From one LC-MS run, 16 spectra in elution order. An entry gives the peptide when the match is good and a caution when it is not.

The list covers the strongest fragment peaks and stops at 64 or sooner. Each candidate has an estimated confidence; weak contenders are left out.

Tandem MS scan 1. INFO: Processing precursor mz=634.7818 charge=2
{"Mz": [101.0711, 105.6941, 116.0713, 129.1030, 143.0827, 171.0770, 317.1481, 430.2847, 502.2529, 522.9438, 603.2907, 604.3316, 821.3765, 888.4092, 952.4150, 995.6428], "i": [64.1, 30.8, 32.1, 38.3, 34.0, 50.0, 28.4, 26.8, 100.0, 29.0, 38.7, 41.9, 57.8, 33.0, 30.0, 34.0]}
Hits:
#1 STQMAM(+15.99)TPEEK (90%)
Peak labels: 502.2529 y4, 101.0711 Imm-Q, 821.3765 y7, 171.0770 b2-H2O, 603.2907 y5, 129.1030 y1-H2O, 952.4150 y8, 317.1481 b3

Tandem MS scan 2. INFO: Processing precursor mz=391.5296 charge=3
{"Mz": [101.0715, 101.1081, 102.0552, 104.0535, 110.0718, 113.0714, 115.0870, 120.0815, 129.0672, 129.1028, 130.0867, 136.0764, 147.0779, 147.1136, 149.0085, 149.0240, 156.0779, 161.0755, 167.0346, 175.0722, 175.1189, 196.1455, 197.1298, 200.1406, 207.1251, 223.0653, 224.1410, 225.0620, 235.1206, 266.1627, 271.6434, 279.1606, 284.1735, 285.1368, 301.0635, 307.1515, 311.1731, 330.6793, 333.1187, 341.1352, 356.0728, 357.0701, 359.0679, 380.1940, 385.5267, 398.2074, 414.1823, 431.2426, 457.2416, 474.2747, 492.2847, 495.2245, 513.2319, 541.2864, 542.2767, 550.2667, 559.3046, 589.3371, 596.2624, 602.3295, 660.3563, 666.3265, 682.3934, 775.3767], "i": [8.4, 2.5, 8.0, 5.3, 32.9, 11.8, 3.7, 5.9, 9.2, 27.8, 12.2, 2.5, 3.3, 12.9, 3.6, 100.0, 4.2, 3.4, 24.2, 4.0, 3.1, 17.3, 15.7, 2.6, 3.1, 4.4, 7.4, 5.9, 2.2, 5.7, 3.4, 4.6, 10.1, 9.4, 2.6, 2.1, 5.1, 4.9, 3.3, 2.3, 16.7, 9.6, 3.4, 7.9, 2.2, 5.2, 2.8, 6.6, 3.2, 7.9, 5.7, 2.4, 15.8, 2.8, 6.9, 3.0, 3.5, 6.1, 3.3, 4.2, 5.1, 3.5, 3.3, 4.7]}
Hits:
#1 QISS(-18.01)DTQFHK (40%)
#2 QIS(-18.01)SDTQFHK (40%)
Peak labels for the first candidate: 110.0718 Imm-H, 129.1028 y1-H2O, 513.2319 b5, 147.1136 y1, 130.0867 y1-NH3, 284.1735 y2, 101.0715 a1, 380.1940 b4-H2O, 224.1410 b2-H2O, 542.2767 y4-NH3, 431.2426 y3, 120.0815 Imm-F, 266.1627 y2-H2O, 398.2074 b4, 311.1731 b3-H2O, 660.3563 y5, 330.6793 y5++, 775.3767 y6, 559.3046 y4, 271.6434 y4-NH3++, 101.1081 Imm-K, 495.2245 b5-H2O, 385.5267 precursor-H2O+++

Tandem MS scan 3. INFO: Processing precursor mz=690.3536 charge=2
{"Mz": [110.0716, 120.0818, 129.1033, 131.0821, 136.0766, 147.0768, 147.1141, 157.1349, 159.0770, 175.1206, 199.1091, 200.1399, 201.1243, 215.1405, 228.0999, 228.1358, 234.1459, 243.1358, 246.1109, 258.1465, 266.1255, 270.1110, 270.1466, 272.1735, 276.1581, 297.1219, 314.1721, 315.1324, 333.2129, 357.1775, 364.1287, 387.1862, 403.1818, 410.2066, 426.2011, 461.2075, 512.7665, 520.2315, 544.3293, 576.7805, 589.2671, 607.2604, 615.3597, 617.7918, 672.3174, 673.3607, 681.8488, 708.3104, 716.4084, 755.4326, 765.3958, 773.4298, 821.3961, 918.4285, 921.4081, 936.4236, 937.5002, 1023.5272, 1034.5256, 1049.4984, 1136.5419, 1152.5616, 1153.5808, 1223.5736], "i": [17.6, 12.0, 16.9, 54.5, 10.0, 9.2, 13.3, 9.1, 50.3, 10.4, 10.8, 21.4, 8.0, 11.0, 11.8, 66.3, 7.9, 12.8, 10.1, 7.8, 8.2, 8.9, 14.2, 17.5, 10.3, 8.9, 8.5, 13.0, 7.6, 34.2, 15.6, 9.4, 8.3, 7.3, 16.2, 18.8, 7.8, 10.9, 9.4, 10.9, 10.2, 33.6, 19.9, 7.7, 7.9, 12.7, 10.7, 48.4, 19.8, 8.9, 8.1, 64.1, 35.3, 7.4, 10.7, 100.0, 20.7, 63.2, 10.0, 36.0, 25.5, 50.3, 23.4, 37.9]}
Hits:
#1 (+43.01)-AIESYGTASGKPR (75%)
Peak labels: 228.1358 b2, 773.4298 y8, 1023.5272 y10, 1152.5616 y11, 357.1775 b3, 200.1399 a2, 615.3597 y6, 716.4084 y7, 272.1735 y2, 426.2011 b4-H2O, 576.7805 y11++, 681.8488 precursor-NH3++, 175.1206 y1, 589.2671 b5-H2O, 136.0766 Imm-Y, 544.3293 y5

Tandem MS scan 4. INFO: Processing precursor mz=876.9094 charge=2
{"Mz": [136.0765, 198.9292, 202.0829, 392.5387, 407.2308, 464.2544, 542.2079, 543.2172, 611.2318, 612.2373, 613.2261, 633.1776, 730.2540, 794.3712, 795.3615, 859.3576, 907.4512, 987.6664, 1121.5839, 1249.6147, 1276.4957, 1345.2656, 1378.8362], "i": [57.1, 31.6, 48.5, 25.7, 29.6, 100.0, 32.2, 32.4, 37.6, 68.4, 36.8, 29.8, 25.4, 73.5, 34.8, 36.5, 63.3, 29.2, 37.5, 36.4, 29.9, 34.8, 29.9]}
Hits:
#1 SNSNTQDVLTNN(+0.98)GPYK (85%)
#2 SNSNTQDVLTN(+0.98)NGPYK (5%)
Peak labels for the first candidate: 464.2544 y4, 794.3712 y7, 907.4512 y8, 136.0765 Imm-Y, 202.0829 b2, 1249.6147 y11, 407.2308 y3

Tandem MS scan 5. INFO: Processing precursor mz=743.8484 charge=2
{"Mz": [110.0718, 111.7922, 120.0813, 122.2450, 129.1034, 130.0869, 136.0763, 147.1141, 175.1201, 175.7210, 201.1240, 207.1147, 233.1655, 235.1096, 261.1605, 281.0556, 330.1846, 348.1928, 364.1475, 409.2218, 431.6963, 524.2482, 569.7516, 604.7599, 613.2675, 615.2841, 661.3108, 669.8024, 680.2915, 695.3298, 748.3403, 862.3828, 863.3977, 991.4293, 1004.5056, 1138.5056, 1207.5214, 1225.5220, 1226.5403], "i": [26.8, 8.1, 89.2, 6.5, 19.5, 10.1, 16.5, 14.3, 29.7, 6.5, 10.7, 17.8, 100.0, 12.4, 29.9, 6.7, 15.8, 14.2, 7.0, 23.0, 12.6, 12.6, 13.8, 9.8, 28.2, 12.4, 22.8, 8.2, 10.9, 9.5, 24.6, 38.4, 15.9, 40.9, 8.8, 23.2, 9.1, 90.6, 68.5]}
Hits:
#1 FISFENSHDAYR with an M+1 precursor (99%)
Peak labels: 233.1655 a2, 1225.5220 y10, 120.0813 Imm-F, 991.4293 y8, 862.3828 y7, 261.1605 b2, 175.1201 y1, 613.2675 y10++, 110.0718 Imm-H, 748.3403 y6, 1138.5056 y9, 409.2218 y3, 661.3108 y5, 207.1147 internal SF-CO, 136.0763 Imm-Y, 330.1846 b3-H2O, 348.1928 b3, 569.7516 y9++, 431.6963 y7++, 524.2482 y4, 235.1096 internal SF, 201.1240 internal IS, 604.7599 y10-NH3++, 1207.5214 y10-H2O, 669.8024 y11++

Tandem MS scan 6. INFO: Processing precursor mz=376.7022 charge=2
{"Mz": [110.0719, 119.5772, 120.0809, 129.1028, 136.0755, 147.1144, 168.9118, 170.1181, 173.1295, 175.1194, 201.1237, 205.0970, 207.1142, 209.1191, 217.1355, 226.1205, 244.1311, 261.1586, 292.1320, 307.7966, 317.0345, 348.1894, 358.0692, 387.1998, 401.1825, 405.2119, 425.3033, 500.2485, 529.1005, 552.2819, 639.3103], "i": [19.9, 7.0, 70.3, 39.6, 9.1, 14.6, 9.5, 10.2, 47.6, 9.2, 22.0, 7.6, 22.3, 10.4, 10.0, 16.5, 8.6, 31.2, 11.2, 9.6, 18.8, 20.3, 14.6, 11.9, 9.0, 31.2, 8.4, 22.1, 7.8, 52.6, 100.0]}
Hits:
#1 ISFGSNK (99%)
Peak labels: 639.3103 y6, 120.0809 Imm-F, 552.2819 y5, 173.1295 a2, 129.1028 y1-H2O, 405.2119 b4, 261.1586 y2, 201.1237 b2, 348.1894 b3, 147.1144 y1, 387.1998 b4-H2O, 292.1320 internal SFG, 244.1311 y2-NH3, 205.0970 internal FG

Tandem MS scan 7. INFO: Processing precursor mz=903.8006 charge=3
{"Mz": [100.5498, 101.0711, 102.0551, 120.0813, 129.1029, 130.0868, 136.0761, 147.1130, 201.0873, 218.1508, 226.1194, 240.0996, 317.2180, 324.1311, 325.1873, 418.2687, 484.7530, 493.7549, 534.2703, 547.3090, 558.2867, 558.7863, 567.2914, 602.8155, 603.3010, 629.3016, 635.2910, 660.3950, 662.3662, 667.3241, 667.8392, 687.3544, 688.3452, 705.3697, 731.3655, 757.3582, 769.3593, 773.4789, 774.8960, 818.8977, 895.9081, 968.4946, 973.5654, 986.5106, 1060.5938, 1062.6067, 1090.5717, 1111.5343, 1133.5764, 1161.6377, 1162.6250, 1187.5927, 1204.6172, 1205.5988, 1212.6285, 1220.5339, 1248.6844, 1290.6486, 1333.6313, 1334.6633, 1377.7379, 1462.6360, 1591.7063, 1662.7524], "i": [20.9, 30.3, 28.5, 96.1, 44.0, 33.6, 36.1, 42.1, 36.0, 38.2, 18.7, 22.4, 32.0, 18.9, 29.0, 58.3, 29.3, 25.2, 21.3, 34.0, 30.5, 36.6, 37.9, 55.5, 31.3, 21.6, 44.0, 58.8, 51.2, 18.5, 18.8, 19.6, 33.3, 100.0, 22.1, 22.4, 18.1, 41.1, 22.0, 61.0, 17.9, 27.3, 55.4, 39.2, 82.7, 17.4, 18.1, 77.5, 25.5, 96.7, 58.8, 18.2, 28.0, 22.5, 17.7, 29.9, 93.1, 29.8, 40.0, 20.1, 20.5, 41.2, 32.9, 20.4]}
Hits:
#1 (+43.01)-KPIHADPPSFAEQSTSAEILETGIK (85%)
Peak labels: 705.3697 b6, 1161.6377 y11, 120.0813 Imm-F, 1248.6844 y12, 1060.5938 y10, 660.3950 y6, 418.2687 y4, 602.8155 b11++, 973.5654 y9, 129.1029 y1-H2O, 147.1130 y1, 773.4789 y7, 986.5106 b9, 567.2914 b10++, 558.7863 b10-NH3++, 201.0873 internal AE, 547.3090 y5, 130.0868 y1-NH3, 688.3452 b6-NH3, 317.2180 y3, 558.2867 b10-H2O++, 101.0711 Imm-Q, 484.7530 b9-H2O++, 102.0551 Imm-E, 1204.6172 b11, 968.4946 b9-H2O, 1133.5764 b10, 493.7549 b9++, 731.3655 b13++, 534.2703 internal PIHAD, 687.3544 b6-H2O, 324.1311 internal HAD, 667.3241 b12++, 1187.5927 b11-NH3

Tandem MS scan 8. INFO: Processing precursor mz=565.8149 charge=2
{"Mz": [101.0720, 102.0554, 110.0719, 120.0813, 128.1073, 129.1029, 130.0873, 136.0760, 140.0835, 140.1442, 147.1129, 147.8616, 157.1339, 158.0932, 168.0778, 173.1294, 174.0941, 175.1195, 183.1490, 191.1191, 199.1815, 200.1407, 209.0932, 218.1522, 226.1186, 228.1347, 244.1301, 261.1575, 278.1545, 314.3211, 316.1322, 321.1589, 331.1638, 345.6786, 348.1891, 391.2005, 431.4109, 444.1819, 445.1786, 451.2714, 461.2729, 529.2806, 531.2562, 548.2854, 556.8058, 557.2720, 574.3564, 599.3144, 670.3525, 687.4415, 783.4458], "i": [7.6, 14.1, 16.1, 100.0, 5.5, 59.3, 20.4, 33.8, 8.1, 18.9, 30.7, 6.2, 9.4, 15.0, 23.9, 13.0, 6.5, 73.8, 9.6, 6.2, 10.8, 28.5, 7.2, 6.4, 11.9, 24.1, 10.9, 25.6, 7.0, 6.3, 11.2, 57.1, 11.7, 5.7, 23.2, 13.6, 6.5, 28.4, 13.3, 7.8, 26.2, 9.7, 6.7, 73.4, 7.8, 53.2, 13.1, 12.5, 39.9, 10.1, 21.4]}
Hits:
#1 QGFE(-18.01)LILSNK (90%)
Peak labels: 120.0813 Imm-F, 129.1029 y1-H2O, 557.2720 b5, 670.3525 b6, 147.1129 y1, 461.2729 y4, 261.1575 y2, 168.0778 b2-H2O, 348.1891 y3, 783.4458 b7, 130.0873 y1-NH3, 158.0932 a2, 574.3564 y5, 331.1638 y3-NH3, 316.1322 b3-NH3, 244.1301 y2-NH3, 687.4415 y6, 529.2806 a5, 556.8058 precursor-H2O++, 101.0720 a1

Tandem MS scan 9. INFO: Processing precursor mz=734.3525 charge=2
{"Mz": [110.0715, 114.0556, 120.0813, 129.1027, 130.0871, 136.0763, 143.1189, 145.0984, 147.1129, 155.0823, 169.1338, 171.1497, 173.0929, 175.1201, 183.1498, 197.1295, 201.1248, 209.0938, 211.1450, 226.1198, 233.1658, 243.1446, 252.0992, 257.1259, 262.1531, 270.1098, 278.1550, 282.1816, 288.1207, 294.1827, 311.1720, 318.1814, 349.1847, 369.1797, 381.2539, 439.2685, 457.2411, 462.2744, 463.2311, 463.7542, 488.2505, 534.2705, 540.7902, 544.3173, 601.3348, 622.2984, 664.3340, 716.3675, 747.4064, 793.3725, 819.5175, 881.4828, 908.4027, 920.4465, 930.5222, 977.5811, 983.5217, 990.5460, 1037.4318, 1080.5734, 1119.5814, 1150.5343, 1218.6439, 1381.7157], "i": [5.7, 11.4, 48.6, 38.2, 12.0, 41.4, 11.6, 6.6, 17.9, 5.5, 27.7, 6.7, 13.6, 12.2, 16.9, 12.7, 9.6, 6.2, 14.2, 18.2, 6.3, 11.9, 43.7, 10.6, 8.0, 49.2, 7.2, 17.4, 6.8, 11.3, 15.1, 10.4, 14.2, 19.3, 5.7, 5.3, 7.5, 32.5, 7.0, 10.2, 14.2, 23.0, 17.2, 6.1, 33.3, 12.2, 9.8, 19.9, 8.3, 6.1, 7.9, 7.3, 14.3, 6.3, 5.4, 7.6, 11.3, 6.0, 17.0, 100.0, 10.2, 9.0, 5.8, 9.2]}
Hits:
#1 GLFLEDESLN(+0.98)SSR (65%)
Peak labels: 120.0813 Imm-F, 1037.4318 y9, 908.4027 y8, 349.1847 y3, 175.1201 y1, 143.1189 a2, 318.1814 b3, 664.3340 y6, 1150.5343 y10, 262.1531 y2, 793.3725 y7

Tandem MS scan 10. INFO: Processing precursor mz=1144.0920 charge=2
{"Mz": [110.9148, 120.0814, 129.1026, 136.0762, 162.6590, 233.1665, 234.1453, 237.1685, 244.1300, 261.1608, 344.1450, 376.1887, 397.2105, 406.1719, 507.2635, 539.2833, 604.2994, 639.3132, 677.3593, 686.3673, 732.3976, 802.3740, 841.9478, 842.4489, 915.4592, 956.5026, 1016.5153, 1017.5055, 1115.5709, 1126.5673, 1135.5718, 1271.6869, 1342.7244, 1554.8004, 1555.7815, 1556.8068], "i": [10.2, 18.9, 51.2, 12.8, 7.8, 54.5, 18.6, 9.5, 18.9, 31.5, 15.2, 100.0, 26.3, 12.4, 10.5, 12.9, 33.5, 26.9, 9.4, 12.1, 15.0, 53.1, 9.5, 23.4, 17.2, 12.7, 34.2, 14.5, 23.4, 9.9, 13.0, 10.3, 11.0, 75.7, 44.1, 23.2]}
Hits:
#1 FIDLDKPDQVVTIYNQYSK with an M+1 precursor (99%)
Peak labels: 376.1887 b3, 1554.8004 y13, 233.1665 a2, 802.3740 y6, 129.1026 y1-H2O, 1016.5153 y8, 604.2994 b5, 261.1608 b2, 639.3132 y5, 397.2105 y3, 842.4489 y14++ isotope, 1115.5709 y9, 244.1300 internal DK, 120.0814 Imm-F, 234.1453 y2, 915.4592 y7, 344.1450 internal DLD, 732.3976 b6, 539.2833 internal PDQVV, 136.0762 Imm-Y, 406.1719 internal YNQ, 686.3673 b12++, 1342.7244 y11, 507.2635 y4-H2O, 841.9478 y14++, 677.3593 b12-H2O++

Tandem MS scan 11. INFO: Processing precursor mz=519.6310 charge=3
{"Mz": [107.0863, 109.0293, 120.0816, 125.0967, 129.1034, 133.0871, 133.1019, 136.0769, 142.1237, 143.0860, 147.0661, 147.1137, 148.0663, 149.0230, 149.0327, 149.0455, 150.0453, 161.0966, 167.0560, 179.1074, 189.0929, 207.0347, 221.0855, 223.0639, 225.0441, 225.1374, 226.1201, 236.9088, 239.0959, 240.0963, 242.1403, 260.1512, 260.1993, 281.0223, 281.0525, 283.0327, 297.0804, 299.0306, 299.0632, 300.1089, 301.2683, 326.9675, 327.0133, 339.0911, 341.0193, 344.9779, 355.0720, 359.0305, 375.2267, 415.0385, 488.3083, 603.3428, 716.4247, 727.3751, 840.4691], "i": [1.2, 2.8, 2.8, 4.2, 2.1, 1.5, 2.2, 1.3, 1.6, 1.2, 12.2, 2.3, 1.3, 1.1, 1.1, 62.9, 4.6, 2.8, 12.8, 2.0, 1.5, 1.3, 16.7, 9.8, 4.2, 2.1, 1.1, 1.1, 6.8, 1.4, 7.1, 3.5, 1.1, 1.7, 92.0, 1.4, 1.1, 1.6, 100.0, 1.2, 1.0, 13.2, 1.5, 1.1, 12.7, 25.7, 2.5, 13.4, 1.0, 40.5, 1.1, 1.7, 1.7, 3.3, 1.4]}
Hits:
#1 LNVRDEILDLDLK with an M+1 precursor (90%)
Peak labels: 727.3751 b6, 147.1137 y1, 129.1034 y1-H2O, 179.1074 y3-H2O++, 716.4247 y6, 603.3428 y5, 840.4691 b7, 488.3083 y4, 260.1993 y2, 375.2267 y3

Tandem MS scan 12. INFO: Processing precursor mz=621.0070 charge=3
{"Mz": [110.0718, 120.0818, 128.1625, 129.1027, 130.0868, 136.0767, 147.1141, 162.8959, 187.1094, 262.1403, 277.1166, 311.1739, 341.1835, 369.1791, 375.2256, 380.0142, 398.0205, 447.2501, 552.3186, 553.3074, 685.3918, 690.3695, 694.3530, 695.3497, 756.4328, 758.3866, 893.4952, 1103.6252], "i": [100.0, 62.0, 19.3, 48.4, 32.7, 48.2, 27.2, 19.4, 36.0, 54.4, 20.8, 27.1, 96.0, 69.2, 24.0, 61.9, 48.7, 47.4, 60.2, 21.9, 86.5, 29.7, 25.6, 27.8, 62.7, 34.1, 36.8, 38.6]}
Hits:
#1 DVT(-18.01)AIFEPLHAPNVIDK (45%)
#2 D(-18.01)VTAIFEPLHAPNVIDK (35%)
#3 DVTAIFE(-18.01)PLHAPNVIDK (5%)
Peak labels for the first candidate: 110.0718 Imm-H, 341.1835 a4, 685.3918 y6, 369.1791 b4, 756.4328 y7, 120.0818 Imm-F, 552.3186 y10++, 262.1403 y2, 129.1027 y1-H2O, 447.2501 y8++, 1103.6252 y10, 893.4952 y8, 187.1094 a2, 758.3866 b7, 130.0868 y1-NH3, 690.3695 y12++, 147.1141 y1, 311.1739 internal PNV, 694.3530 b13++, 375.2256 y3

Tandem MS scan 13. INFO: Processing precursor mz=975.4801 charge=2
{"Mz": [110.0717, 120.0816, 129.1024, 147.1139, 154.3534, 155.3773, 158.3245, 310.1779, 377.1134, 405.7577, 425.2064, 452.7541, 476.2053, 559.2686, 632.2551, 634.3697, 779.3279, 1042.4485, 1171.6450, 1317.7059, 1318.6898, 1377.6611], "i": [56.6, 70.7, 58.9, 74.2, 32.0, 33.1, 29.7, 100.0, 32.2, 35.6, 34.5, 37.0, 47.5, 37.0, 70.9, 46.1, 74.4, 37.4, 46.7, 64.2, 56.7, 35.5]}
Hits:
#1 DGGHHQFPLQFFIDYK with an M+1 precursor (90%)
Peak labels: 310.1779 y2, 779.3279 b7, 147.1139 y1, 632.2551 b6, 120.0816 Imm-F, 1317.7059 y10, 129.1024 y1-H2O, 110.0717 Imm-H, 559.2686 b10++, 425.2064 y3

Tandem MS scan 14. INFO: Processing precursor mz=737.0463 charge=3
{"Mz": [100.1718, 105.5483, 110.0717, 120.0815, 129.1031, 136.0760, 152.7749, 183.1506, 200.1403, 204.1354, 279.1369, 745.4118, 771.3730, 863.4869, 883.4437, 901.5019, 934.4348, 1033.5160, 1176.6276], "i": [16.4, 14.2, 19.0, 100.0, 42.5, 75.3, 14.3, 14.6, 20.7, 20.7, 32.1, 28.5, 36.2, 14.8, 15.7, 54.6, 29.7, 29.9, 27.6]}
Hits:
#1 KQPTSNDYVFQGVIDVVN(+0.98)GK (85%)
Peak labels: 120.0815 Imm-F, 136.0760 Imm-Y, 901.5019 y9, 129.1031 y1-H2O, 771.3730 b7, 934.4348 b8, 745.4118 y7, 1176.6276 y11, 204.1354 y2

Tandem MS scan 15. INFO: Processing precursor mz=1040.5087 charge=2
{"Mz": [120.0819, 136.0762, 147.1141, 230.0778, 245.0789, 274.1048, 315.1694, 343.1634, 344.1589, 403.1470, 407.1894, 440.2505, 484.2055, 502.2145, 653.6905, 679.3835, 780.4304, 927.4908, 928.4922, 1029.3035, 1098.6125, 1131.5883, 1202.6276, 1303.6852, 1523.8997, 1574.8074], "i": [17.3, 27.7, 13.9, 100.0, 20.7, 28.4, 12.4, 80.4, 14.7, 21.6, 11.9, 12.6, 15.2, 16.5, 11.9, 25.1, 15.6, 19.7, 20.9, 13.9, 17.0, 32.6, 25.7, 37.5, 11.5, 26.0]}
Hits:
#1 NDIYN(+0.98)GVTAGFFTGAGLAYK (90%)
Peak labels: 230.0778 b2, 343.1634 b3, 1303.6852 y13, 1131.5883 y11, 136.0762 Imm-Y, 1574.8074 y16, 1202.6276 y12, 679.3835 y7, 928.4922 y9 isotope, 927.4908 y9, 120.0819 Imm-F, 780.4304 y8, 147.1141 y1, 315.1694 a3

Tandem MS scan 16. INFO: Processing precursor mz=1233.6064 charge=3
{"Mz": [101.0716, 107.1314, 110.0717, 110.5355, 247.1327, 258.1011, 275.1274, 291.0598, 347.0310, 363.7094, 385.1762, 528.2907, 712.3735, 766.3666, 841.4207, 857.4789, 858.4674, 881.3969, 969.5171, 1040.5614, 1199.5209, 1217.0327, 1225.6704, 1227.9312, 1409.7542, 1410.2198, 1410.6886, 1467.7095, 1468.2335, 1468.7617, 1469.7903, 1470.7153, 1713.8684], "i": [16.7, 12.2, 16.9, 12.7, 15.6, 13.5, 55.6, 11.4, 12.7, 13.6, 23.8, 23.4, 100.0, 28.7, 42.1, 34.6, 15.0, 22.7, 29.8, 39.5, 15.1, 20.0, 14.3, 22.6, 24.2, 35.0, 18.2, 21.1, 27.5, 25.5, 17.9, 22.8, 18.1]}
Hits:
#1 HHQTYVN(+0.98)GFNTAVDQFQELSDLLAKEPSPANAR (80%)
#2 HHQTYVNGFN(+0.98)TAVDQFQELSDLLAKEPSPANAR (10%)
Peak labels for the first candidate: 712.3735 y7, 275.1274 b2, 841.4207 y8, 1040.5614 y10, 969.5171 y9, 766.3666 b6, 1468.7617 y14, 385.1762 b3-H2O, 528.2907 y5, 881.3969 b7, 1227.9312 precursor-NH3+++, 1217.0327 b21++, 110.0717 Imm-H, 101.0716 Imm-Q, 247.1327 a2, 1199.5209 b10

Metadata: The sample was sourced from Saccharomyces cerevisiae. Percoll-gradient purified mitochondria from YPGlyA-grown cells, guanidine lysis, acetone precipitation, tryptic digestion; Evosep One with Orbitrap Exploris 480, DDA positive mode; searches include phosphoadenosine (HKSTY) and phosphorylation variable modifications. Proteins were digested with trypsin. Peptide fragmentation: HCD.